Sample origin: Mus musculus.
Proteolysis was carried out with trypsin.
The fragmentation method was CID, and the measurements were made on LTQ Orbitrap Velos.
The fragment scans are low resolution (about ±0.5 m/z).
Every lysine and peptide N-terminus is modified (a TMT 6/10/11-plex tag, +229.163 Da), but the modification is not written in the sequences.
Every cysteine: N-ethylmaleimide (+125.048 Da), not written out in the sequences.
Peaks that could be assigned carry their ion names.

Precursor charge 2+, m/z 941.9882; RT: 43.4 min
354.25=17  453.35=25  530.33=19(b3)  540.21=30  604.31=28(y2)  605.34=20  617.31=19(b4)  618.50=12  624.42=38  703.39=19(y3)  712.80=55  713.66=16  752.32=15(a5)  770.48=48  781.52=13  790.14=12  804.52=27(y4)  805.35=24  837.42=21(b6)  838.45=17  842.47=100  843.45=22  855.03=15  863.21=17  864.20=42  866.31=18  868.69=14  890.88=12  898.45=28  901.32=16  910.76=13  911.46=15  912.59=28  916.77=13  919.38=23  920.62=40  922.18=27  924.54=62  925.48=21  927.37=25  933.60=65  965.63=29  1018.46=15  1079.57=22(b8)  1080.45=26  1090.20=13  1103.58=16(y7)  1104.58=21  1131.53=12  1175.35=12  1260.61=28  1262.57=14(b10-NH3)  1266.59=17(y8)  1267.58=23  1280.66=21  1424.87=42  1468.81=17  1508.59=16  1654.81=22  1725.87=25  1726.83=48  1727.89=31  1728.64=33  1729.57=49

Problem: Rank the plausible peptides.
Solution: GENSYGLETVCK, firm

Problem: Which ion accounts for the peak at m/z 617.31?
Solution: The peak at m/z 617.31 is b4: the first 4 residues (GENS), charge 1+.

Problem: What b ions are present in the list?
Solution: b3, b4, b6 and b8.

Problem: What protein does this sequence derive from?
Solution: Phosphatidylinositol-3,5-bisphosphate 3-phosphatase MTMR2 (Mtmr2, Q9Z2D1), residues 145 to 156; number of other genes with the same peptide: 1.

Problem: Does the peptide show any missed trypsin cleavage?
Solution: No site was missed.